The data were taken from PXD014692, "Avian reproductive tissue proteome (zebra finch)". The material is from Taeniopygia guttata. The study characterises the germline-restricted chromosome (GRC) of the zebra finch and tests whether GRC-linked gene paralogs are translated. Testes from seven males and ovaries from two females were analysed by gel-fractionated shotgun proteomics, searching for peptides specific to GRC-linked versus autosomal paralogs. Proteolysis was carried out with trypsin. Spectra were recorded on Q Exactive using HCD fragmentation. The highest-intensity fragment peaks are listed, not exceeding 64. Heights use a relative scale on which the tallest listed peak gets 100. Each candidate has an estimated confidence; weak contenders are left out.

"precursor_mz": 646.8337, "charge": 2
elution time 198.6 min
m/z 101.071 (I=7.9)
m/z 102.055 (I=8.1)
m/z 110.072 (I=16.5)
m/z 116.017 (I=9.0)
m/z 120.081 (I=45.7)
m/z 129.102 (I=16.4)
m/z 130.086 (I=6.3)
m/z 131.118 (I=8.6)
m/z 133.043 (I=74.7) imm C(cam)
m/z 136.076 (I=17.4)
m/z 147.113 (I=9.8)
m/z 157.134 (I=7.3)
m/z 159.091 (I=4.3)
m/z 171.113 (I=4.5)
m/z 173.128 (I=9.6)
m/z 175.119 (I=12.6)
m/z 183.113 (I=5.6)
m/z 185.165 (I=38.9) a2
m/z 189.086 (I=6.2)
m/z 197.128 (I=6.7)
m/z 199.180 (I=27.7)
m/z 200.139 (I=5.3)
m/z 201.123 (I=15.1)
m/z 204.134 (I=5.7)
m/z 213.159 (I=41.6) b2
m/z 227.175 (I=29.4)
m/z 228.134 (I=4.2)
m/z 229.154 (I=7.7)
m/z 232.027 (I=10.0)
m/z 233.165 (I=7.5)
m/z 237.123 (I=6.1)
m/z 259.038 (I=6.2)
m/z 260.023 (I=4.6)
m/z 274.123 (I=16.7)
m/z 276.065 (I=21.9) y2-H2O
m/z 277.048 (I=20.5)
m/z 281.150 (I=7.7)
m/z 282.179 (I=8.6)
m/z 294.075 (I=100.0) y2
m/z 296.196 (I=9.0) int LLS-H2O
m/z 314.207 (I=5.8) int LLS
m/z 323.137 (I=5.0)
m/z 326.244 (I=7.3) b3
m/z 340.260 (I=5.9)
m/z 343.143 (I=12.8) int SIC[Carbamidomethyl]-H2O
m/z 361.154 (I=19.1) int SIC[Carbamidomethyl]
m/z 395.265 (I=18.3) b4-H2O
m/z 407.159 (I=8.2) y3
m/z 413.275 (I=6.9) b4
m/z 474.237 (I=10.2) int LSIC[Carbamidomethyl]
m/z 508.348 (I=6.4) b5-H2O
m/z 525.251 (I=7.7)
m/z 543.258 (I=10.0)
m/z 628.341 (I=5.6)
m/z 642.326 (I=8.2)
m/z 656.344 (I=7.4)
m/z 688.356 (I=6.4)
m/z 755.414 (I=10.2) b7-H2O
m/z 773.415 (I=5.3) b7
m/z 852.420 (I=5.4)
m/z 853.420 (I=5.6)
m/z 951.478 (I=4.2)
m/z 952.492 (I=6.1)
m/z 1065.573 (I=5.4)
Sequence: VLLSIC[Carbamidomethyl]SLLC[Carbamidomethyl]D 99%
Calculated monoisotopic mass: 1291.6516 Da
Explained intensity: 46%
Order not fixed by the main ion series: V1-L2, I5-S7, C10-D11